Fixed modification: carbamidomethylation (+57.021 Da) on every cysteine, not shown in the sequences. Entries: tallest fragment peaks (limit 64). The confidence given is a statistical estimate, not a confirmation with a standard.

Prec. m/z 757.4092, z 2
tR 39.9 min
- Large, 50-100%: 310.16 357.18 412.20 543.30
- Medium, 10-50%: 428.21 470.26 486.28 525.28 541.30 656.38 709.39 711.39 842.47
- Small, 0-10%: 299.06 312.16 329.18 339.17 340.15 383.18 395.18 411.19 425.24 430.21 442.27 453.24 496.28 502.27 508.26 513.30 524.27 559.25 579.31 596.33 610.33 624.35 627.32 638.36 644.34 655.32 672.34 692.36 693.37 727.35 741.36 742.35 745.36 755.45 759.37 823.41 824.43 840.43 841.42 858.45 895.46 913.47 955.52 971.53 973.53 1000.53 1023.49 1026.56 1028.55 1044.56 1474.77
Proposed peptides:
#1 LNEIAMSVIGK(bio)I [fairly high, 90%]
Mods: biotinylation on K11
Monoisotopic mass: 1512.8044 Da
Precursor mass error: -0.4 ppm
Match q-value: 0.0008
Stretches of unproven order: L1-E3, K11-I12
Fragment assignments: y2+ (486.28), y3+ (543.30), y4+ (656.38), y5+ (755.45), y7+ (973.53), y8+ (1044.56), b3+ (357.18), b4+ (470.26), b5+ (541.30), b6+ (672.34), b7+ (759.37), b8+ (858.45), b9+ (971.53), b10+ (1028.55), y3-H2O+ (525.28), y7-H2O+ (955.52), y8-H2O+ (1026.56), y11-NH3++ (692.36), b3-H2O+ (339.17), b3-NH3+ (340.15), b4-NH3+ (453.24), b5-NH3+ (524.27), b6-NH3+ (655.32), b7-H2O+ (741.36), b7-NH3+ (742.35), b8-H2O+ (840.43), b8-NH3+ (841.42), a3+ (329.18), a4+ (442.27), a5+ (513.30), internal GK(bio) (412.20), internal NEIA (428.21), internal VIGK(bio) (624.35)

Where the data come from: The sample comes from Myxococcus xanthus. Enzyme used for proteolysis: trypsin. MS instrument: Orbitrap Exploris 480 | fragmentation: HCD.